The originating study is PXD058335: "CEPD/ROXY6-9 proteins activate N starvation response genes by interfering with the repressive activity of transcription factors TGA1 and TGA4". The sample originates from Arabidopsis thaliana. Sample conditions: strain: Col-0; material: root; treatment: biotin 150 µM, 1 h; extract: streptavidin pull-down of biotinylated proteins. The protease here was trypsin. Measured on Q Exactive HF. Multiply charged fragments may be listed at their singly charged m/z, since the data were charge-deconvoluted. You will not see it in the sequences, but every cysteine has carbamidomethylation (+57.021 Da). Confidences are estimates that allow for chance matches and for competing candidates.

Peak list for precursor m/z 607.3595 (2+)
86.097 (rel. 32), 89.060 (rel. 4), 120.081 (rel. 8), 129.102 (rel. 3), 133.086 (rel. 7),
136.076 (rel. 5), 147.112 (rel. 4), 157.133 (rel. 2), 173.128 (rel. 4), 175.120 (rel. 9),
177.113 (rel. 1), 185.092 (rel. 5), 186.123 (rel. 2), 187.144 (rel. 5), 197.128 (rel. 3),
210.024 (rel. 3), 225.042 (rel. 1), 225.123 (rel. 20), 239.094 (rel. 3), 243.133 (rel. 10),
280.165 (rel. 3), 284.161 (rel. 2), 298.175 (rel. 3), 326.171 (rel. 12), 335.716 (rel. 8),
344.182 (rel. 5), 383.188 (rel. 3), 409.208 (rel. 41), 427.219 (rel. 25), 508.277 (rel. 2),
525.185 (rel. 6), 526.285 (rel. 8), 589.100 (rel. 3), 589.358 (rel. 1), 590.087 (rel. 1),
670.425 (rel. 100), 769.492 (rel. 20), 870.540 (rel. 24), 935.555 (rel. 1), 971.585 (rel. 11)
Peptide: [+42.0106]-SLTTVPTLAIR, probability 99%
Modifications: acetylation on the N-terminus
Calculated mass: 1212.7078 Da
Precursor error: -2.8 ppm
Matched intensity: 71%
Bond coverage: 5 of 10
Explained peaks:
86.097,imm. L/I
175.120,y1
197.128,internal-VP
225.123,b2-H2O
243.133,b2
280.165,internal-TVP-H2O
298.175,internal-TVP
326.171,b3-H2O
335.716,y6^2+
344.182,b3
427.219,b4-H2O
526.285,b5-H2O
670.425,y6
769.492,y7
870.540,y8
971.585,y9